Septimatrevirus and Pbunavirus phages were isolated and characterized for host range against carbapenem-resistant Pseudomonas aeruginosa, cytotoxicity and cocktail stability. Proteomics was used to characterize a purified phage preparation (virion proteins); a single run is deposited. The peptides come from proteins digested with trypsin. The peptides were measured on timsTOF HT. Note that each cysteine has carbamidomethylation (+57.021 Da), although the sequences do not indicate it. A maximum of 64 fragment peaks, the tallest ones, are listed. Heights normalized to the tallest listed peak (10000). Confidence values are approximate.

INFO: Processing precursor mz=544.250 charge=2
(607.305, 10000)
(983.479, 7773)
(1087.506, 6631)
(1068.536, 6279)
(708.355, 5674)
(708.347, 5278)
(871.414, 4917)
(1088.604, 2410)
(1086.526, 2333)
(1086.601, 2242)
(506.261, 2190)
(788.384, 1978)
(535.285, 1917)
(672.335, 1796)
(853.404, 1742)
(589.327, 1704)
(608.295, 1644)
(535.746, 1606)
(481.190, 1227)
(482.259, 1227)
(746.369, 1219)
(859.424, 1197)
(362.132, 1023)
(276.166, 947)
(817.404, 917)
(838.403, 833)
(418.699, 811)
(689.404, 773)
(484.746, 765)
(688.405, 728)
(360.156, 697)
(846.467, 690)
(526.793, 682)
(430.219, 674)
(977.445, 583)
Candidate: DTYTTTETR
Probability correct: 99%
Could also be: none in contention
Explained intensity: 35%; Cleavages seen: 5 of 8; Precursor neutral mass: 1086.485 Da
Peaks accounted for: y2+ = 276.166; y4+ = 506.261; y5+ = 607.305; y6+ = 708.355; y7+ = 871.414; b4+ = 481.190; y7-H2O+ = 853.404; b3-H2O+ = 362.132; p-NH3++ = 535.746